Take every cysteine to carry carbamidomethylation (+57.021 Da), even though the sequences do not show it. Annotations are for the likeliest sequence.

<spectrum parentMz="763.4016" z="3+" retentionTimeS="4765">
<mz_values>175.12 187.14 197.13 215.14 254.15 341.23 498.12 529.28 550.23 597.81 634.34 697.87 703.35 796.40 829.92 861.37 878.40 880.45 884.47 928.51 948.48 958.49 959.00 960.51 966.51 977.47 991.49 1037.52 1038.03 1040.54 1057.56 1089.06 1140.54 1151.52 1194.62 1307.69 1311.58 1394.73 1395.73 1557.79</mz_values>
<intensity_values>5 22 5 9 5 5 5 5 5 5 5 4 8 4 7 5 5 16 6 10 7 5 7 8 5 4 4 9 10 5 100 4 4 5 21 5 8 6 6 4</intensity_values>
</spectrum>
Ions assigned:
175.12,y1
960.51,y9
1057.56,y10
529.28,y10++
1194.62,y11
597.81,y11++
1307.69,y12
1394.73,y13
697.87,y13++
1557.79,y14
829.92,y15++
880.45,y16++
958.49,y18++
1037.52,y20++
215.14,b2
341.23,y3-H2O
1040.54,y10-NH3
197.13,b2-H2O
254.15,b3-H2O
187.14,a2
1395.73,y13 13C
Top hit: LTGTGVTTYSLHPGSINTELAR (0.99)
Mods: none; Matched intensity: 70%; Cleavages seen: 11 of 21; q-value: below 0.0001; Protein match: RDH12 (MEDL_53201, A0A8S3UEN6); Organism: Mytilus edulis; Observed mass: 2287.183 Da

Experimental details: The sample material stems from Mytilus edulis. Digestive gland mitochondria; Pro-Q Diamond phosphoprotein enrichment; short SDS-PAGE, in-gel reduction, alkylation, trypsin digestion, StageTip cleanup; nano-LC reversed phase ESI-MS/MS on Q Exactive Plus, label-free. Experimental condition: material: digestive gland mitochondria; extract: phosphoprotein enrichment; treatment: hypoxia-reoxygenation (10 min anoxia, 15 min reoxygenation). The digesting enzyme was trypsin.